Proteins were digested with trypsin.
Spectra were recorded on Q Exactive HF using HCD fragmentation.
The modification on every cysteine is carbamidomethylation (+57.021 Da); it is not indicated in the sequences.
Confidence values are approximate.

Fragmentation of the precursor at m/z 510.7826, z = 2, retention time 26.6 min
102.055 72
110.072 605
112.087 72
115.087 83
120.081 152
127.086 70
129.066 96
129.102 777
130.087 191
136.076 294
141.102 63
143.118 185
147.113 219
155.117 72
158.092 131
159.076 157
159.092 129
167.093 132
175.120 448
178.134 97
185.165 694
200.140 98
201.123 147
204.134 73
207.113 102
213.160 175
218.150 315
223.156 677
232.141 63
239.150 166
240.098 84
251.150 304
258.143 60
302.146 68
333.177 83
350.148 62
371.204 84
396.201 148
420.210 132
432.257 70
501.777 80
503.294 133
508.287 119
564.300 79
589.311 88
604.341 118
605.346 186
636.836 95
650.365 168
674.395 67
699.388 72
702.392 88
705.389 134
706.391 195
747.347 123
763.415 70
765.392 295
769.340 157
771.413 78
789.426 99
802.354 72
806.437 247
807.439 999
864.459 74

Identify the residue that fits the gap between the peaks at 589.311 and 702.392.
Gap: 113.081 | Match: leucine or isoleucine (L/I) | Residue mass: 113.084

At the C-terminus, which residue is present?
Arginine, written R.

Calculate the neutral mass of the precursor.
Take the m/z, subtract 1.00728, multiply what remains by 2, and you get 1019.551 Da.

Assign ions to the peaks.
* 175.120 = y1+ +R
* 232.141 = y2+ +G
* 432.257 = y4+ +LS
* 650.365 = y6+ +AF
* 765.392 = y7+ +D
* 371.204 = b3+ +VRD
* 589.311 = b5+ +AF
* 702.392 = b6+ +L
* 789.426 = b7+ +S
* 158.092 = y1-NH3+
* 302.146 = y3-NH3+
* 239.150 = b2-NH3+
* 771.413 = b7-H2O+
* 674.395 = a6+
* 501.777 = parent-H2O++
* 112.087 = R-NH3 immonium
* 120.081 = F immonium

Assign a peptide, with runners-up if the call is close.
VRDAFLSGR, very strong

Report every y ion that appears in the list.
y1, y2, y4, y6 and y7.

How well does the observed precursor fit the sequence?
Against the calculated m/z of 510.7829, the error is -0.6 ppm.

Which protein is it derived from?
Aldehyde dehydrogenase (ALDH3A2, A0A3Q2HBG5), residues 8 to 16.